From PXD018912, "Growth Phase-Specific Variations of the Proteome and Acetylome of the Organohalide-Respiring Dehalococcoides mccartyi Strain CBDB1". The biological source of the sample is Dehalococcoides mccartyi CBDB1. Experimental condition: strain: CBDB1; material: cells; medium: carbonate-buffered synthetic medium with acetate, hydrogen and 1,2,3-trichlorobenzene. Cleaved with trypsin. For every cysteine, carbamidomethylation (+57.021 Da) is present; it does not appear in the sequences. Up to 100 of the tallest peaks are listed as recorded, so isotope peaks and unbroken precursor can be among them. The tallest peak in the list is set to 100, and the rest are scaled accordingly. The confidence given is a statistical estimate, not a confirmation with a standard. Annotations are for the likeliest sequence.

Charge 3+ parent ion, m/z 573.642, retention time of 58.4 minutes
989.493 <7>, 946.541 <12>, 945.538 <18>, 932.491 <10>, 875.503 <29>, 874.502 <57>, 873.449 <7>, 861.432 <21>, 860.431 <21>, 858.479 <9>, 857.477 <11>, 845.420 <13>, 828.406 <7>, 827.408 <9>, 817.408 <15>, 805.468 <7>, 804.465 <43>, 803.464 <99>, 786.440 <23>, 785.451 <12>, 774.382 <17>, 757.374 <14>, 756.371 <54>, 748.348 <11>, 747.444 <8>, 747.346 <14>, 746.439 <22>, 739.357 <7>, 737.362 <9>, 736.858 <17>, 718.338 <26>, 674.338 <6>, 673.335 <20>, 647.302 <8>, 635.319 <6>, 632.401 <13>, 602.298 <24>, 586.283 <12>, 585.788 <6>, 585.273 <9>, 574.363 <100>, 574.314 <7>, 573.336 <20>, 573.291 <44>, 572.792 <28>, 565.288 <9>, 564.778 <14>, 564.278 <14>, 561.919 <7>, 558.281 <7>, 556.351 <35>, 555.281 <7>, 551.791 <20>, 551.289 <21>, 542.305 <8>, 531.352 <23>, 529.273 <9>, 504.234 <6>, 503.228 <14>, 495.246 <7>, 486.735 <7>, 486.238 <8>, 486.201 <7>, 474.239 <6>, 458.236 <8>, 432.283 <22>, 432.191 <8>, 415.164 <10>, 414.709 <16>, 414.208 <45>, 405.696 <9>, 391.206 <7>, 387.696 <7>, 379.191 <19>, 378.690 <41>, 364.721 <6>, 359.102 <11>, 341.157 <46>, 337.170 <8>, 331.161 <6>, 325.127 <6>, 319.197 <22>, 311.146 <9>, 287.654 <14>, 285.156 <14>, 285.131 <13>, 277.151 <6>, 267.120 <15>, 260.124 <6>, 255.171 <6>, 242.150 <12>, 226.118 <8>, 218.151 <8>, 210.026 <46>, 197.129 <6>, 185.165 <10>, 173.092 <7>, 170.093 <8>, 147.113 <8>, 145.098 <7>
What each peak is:
ion	m/z
int AT-CO	145.098
y1+	147.113
int AT	173.092
y2+	218.151
int AVA	242.150
b3+	285.156
y3+	319.197
y7-H2O++	364.721
b4-NH3+	415.164
b4+	432.191
y4+	432.283
b5-NH3+	486.201
b5+	503.228
b5+ 13C	504.234
y5+	531.352
b6-NH3+	585.273
b6+	602.298
y6+	632.401
b7+	673.335
b7+ 13C	674.338
y7+	746.439
y7+ 13C	747.444
b8-H2O+	756.371
b8-H2O+ 13C	757.374
b8+	774.382
y8-H2O+	785.451
y8-NH3+	786.440
y8+	803.464
y8+ 13C	804.465
y8+ 13C2	805.468
b9-H2O+	827.408
b9-H2O+ 13C	828.406
b9+	845.420
y9-NH3+	857.477
y9-NH3+ 13C	858.479
y9+	874.502
y9+ 13C	875.503
y10+	945.538
y10+ 13C	946.541
Top candidate: QGVM[+15.9949]AVATAAGNTVITAK
Conf.: 0.99
Modifications: oxidation on M4; Formula: C72H127N21O25S; Monoisotopic mass: 1717.9033 Da; Share of listed intensity explained: 43%; Backbone bonds with an ion: 15 of 17; Neutral mass: 1717.904 Da; Residues whose order the peaks leave open: Q1-V3